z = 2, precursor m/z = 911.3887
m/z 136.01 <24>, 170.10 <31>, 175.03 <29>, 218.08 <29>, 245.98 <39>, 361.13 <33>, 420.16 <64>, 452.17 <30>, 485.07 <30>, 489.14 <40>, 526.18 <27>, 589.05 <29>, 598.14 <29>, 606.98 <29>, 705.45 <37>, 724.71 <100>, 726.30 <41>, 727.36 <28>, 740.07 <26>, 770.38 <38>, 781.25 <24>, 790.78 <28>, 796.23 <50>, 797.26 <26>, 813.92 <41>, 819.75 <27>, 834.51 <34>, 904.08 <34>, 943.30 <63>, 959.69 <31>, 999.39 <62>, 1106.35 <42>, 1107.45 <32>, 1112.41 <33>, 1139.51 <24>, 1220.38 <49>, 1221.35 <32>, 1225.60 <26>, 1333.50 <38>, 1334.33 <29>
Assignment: NMDQLNYFNFDNMR - 0.99
PTMs: none; Elemental formula: C78H112N22O25S2; Monoisotopic mass: 1820.7610 Da; Error: +1.0 ppm; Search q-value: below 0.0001; Protein match: Alpha-glucosidase (Tery_4624, Q10VX8); Residues the ladder does not order: N1-M2, N9-D11, N12-M13
Matched peaks:
| m/z | ion |
|---|---|
| 136.01 | immonium Y |
| 175.03 | y1 |
| 218.08 | a2 |
| 245.98 | b2 |
| 361.13 | b3 |
| 420.16 | y3 |
| 489.14 | b4 |
| 796.23 | y6 |
| 797.26 | y6 iso1 |
| 943.30 | y7 |
| 1106.35 | y8 |
| 1107.45 | y8 iso1 |
| 1220.38 | y9 |
| 1221.35 | y9 iso1 |
| 1333.50 | y10 |
| 1334.33 | y10 iso1 |

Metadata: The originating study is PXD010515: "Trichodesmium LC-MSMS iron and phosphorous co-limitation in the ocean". Source species: Trichodesmium erythraeum IMS101. Sample details: strain: IMS101. Cleavage enzyme: trypsin. Data acquired on Orbitrap Fusion. Fragment masses are of low resolution, good to about 0.5 m/z.